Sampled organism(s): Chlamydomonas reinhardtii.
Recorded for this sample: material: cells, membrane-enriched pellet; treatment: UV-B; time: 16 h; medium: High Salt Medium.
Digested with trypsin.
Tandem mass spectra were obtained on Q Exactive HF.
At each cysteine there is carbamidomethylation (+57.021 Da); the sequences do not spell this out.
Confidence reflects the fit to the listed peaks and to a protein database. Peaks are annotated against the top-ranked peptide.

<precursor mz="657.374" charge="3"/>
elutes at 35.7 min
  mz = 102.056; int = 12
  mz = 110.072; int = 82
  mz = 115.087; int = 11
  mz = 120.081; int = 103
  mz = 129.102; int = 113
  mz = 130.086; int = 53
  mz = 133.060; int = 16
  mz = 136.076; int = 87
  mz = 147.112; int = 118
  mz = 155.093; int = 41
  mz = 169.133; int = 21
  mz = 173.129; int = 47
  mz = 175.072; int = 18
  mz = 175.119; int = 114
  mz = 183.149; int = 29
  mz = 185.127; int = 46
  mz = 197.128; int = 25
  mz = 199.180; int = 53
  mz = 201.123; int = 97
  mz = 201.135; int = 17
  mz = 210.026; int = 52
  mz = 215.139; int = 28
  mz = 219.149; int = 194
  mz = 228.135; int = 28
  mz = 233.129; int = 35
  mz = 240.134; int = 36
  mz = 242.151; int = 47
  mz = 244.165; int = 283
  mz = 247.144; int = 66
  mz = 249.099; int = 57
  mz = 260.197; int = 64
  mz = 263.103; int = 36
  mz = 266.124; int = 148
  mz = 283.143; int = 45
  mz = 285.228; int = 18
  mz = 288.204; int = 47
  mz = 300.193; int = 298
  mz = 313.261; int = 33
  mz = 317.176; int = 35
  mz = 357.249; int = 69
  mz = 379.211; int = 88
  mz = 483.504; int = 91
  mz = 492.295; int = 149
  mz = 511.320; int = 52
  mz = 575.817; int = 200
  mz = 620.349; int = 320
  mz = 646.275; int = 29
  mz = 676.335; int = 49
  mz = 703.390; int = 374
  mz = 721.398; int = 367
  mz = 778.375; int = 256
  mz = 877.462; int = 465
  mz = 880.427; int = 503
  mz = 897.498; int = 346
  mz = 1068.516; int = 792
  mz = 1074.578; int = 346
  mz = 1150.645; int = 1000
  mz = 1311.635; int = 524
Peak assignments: 147.112 [y1]; 260.197 [y2]; 1150.645 [y10]; 266.124 [b2]; 379.211 [b3]; 492.295 [b4]; 620.349 [b6]; 721.398 [b7]; 129.102 [y1-H2O]; 130.086 [y1-NH3]; 249.099 [b2-NH3]; 703.390 [b7-H2O]; 242.151 [int. IGA]; 110.072 [imm H]; 136.076 [imm Y]
Ranked matches:
1) HQLIGATVGSDNKLYIIK (high, 90%)
PTMs: none; Cleavages seen: 8 of 17; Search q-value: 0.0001; Taxon: Chlamydomonas reinhardtii; Neutral mass: 1969.100 Da; Stretches of unproven order: H1-Q2, G5-A6, G9-I16